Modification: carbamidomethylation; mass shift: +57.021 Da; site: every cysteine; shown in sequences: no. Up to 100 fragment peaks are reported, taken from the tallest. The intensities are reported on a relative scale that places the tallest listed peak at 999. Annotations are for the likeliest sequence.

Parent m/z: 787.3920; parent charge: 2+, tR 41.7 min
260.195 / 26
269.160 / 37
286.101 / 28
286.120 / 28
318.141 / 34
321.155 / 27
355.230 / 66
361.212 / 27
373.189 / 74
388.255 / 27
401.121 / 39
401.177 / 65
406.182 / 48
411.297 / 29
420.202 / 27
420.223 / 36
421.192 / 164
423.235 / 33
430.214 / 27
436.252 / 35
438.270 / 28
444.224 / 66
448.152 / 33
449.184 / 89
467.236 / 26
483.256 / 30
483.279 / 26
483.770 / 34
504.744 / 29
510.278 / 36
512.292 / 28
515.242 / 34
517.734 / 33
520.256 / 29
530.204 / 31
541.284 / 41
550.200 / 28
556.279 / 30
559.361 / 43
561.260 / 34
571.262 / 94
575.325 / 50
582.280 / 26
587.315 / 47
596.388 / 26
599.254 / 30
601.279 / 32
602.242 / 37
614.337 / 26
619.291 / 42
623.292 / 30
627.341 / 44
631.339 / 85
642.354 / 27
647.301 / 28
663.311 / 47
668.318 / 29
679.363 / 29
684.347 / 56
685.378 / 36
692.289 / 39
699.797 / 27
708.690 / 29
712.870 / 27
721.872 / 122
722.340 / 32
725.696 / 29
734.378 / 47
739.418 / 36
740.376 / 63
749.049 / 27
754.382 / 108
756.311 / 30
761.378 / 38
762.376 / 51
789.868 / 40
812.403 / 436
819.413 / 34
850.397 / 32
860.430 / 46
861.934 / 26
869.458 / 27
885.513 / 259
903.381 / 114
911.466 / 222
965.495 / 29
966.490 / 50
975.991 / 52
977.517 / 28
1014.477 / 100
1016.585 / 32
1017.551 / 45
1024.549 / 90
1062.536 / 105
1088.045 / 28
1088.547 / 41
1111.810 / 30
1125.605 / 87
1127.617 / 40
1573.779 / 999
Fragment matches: 286.12 -> b3, 318.14 -> int. PGY, 321.16 -> y2-17, 421.19 -> a4, 449.18 -> b4, 520.26 -> y4-17, 631.34 -> int. PGYTLV, 663.31 -> b6, 684.35 -> y5, 712.87 -> y13-18^2+, 721.87 -> y13^2+, 762.38 -> b7, 812.40 -> y7, 819.41 -> b8, 911.47 -> y8, 1024.55 -> y9, 1125.61 -> y10, 1573.78 -> prec
Leading candidate: MPGYTLVGAFAQYR (prob. 99%)
Modified residues: none
Theoretical neutral mass: 1572.7759 Da
Error: -4.1 ppm
Protein: TonB-dependent receptor (CCNA_03096, A0A0H3CC95)
Measured neutral mass: 1572.769 Da
Order not fixed by the main ion series: P2-G3, F10-R14

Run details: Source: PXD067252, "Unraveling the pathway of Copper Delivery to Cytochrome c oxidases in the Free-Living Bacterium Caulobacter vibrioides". Organism: Caulobacter vibrioides NA1000. Digest: trypsin. Spectra from timsTOF Pro.